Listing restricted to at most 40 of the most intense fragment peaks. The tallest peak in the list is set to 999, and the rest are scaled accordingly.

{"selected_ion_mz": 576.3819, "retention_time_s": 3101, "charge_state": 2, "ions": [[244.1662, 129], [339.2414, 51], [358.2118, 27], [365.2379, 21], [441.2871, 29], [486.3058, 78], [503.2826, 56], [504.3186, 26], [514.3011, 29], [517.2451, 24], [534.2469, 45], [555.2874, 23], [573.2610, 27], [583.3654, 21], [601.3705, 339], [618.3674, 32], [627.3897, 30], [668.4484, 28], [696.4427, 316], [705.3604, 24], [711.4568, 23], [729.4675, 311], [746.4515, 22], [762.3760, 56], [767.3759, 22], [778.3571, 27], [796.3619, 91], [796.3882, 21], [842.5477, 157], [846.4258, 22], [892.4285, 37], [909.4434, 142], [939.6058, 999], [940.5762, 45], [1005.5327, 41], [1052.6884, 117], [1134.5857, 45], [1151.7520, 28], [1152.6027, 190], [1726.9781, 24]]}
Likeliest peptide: VLPIKPFLPK [very strong, 99%]
Formula: C59H98N12O11 | Matched intensity: 69% | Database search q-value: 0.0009 | Observed mass: 1150.749 Da | Order not shown by the fragments: F7-L8, P9-K10
Peak assignments: 244.1662 y(2) +PK, 504.3186 y(4) +FL, 601.3705 y(5) +P, 729.4675 y(6) +K, 365.2379 y(6)²⁺, 842.5477 y(7) +I, 939.6058 y(8) +P, 1052.6884 y(9) +L, 339.2414 y(3)-H2O, 486.3058 y(4)-H2O, 1151.7520 precursor, 358.2118 internal PFL, 583.3654 internal PIKPF, 696.4427 internal PIKPFL

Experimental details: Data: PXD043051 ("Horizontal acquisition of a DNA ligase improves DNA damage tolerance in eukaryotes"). The material is from Adineta vaga. The sample: material: whole animal soluble protein extract. Enzyme: trypsin. Instrument = timsTOF Pro.